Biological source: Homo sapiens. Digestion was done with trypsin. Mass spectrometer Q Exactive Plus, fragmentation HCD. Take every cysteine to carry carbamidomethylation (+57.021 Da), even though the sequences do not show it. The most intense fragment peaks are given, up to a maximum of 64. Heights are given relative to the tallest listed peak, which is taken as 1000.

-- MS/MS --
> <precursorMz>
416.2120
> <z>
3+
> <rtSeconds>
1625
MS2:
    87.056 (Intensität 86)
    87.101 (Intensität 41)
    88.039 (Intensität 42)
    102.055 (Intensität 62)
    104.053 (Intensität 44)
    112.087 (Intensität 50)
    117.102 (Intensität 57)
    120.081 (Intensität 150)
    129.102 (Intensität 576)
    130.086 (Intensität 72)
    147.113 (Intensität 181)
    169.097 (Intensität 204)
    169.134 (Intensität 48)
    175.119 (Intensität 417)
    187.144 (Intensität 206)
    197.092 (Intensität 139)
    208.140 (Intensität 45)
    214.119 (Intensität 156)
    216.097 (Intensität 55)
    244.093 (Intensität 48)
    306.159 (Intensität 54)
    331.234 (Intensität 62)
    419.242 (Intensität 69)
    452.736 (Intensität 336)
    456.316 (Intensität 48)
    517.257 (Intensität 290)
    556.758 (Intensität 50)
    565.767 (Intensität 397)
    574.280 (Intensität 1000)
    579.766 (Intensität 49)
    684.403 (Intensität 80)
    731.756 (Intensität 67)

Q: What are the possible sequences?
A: VNEAREELMR [99%]

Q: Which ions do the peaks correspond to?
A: {"N immonium": 87.056, "E immonium": 102.055, "M immonium": 104.053, "R-NH3 immonium": 112.087, "y1": 175.119, "b2-NH3": 197.092, "b2": 214.119, "internal NE-CO": 216.097, "internal NE": 244.093, "y2": 306.159, "y3": 419.242, "y7++": 452.736, "y8++": 517.257, "y9-NH3++": 565.767, "y9++": 574.280}